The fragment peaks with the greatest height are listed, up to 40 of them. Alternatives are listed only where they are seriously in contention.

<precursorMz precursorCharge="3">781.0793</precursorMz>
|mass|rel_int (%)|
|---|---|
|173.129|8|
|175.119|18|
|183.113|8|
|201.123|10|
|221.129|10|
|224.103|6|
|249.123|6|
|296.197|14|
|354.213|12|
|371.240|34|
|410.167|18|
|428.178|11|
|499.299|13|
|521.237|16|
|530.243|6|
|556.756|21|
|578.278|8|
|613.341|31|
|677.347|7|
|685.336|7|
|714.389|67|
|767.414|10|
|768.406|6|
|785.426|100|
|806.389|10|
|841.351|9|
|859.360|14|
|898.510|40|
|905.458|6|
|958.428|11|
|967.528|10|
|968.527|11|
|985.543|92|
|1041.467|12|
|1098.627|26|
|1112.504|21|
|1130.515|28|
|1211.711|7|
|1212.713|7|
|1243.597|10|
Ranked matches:
* DGPSAGC(cam)TIVTALLSLATNQPVR (99%)
Chemical formula: C99H169N29O34S; Theoretical neutral mass: 2340.2107 Da; Error: +2.3 ppm; Protein's organism: Dicentrarchus labrax; Precursor neutral mass: 2340.216 Da; Order taken from the database: D1-A5, G6-I9, T11-A12, P21-V22
Fragment matches: y7 at 785.426, y9 at 985.543, y6 at 714.389, y8 at 898.510, y3 at 371.240, y5 at 613.341, b12 at 1130.515, y10 at 1098.627, b12-H2O at 1112.504, y1 at 175.119, b5-H2O at 410.167, b9 at 859.360, y4 at 499.299, b11-H2O at 1041.467, y3-NH3 at 354.213, b10 at 958.428, b5 at 428.178, y9-H2O isotope at 968.527, b13 at 1243.597, y7-H2O at 767.414, y9-H2O at 967.528, internal VT at 201.123, b9-H2O at 841.351, internal VT-H2O at 183.113, internal VT-CO at 173.129, y11 isotope at 1212.713, y11 at 1211.711, y7-NH3 at 768.406
Further peaks fit a co-eluting peptide: TFFPETWIWDLVEVGESGTK (3+), giving b2 at 249.123, y6 at 578.278, y7 at 677.347, y8 at 806.389, y9 at 905.458

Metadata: organism=Dicentrarchus labrax. The proteins were cleaved with trypsin. Run on Q Exactive.